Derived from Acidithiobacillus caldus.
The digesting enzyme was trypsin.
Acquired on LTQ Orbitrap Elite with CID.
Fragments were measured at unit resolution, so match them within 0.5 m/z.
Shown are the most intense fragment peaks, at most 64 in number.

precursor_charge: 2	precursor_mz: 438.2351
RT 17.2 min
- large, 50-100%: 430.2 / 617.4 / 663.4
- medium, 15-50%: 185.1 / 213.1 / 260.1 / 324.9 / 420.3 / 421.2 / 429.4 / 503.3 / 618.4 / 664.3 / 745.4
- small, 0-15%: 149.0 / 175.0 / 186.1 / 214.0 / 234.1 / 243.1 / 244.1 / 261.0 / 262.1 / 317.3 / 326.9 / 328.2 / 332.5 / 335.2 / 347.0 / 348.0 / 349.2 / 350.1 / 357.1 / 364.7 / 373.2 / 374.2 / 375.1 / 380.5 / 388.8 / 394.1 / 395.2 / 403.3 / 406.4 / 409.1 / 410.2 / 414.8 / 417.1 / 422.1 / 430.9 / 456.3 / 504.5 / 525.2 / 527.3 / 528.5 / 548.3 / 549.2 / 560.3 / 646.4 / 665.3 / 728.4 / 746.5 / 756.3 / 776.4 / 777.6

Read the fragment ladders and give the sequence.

A neutral mass of 874.456 Da follows from the precursor at m/z 438.2351 with charge 2+.

y ions read from the C-terminal end; the starting point is water plus a proton (19.018):
y1 175.0: +156.0 = R
y2 262.1: +87.1 = S
y3 349.2: +87.1 = S
y4 420.3: +71.1 = A
y5 548.3: +128.0 = K/Q
y6 663.4: +115.1 = D
y7 776.4: +113.0 = L/I
From the final y ion to the full peptide (MH+): 99.1 = V

For the b series, read from the N-terminus and start from a proton (1.007):
b2 213.1: +212.1 = perhaps D + P, or L/I + V (order unknown)
b3 328.2: +115.1 = D
b4 456.3: +128.1 = K/Q
b5 527.3: +71.0 = A
(MH+ - H2O) less the final b ion: 330.2 = unidentified residues

The spectrum matches VLDQASSR, whose calculated mass is 874.451 Da. These steps cannot tell L from I or K from Q.

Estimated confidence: almost certain
Matched peaks: 175.0 (y1), 262.1 (y2), 349.2 (y3), 420.3 (y4), 548.3 (y5), 663.4 (y6), 776.4 (y7), 213.1 (b2), 328.2 (b3), 456.3 (b4), 527.3 (b5), 185.1 (a2), 429.4 (parent-H2O²⁺), 430.2 (parent-NH3²⁺), 528.5 (b5 13C), 549.2 (y5 13C), 664.3 (y6 13C), 777.6 (y7 13C)